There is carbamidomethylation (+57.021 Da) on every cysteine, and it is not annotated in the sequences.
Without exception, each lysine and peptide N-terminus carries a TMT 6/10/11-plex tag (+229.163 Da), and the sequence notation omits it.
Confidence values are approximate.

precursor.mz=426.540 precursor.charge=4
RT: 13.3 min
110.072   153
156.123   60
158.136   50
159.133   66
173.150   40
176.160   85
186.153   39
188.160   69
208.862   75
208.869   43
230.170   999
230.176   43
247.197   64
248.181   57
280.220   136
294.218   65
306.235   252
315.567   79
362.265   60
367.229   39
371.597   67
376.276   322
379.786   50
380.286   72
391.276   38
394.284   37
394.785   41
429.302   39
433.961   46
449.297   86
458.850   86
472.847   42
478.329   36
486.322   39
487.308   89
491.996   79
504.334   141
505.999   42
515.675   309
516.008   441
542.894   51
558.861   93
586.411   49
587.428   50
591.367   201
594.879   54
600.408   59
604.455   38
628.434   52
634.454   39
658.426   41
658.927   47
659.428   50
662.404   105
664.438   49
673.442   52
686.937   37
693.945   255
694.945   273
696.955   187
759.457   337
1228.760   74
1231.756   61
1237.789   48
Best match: KKPASQK
Estimated confidence: high, 99%
Chemical formula: C66[13C]16H143N15[15N]4O18 | Intensity explained: 40% | Cleavages seen: 6 of 6 | Source protein: Transcription initiation factor IIE subunit beta (GTF2E2, P29084) | Organism: Homo sapiens
Fragment assignments: y1 +K (376.276); y2 +Q (504.334); y3 +S (591.367); y4 +A (662.404); y5 +P (759.457); y6 2+ +K (558.861); b1 +K (587.428); b1 2+ (294.218); b2 2+ +K (472.847); b2 3+ (315.567); b4 3+ +PA (371.597); b5 2+ +S (600.408); b6 2+ +Q (664.438); y2-H2O (486.322); y2-NH3 (487.308); cleaved tag (230.170)

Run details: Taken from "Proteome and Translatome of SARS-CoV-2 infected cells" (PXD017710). The sample was taken from Homo sapiens. Experimental condition: run type: fraction series; material: cells; fraction: 8. Cleaved with trypsin. MS instrument: Q Exactive HF | fragmentation: HCD.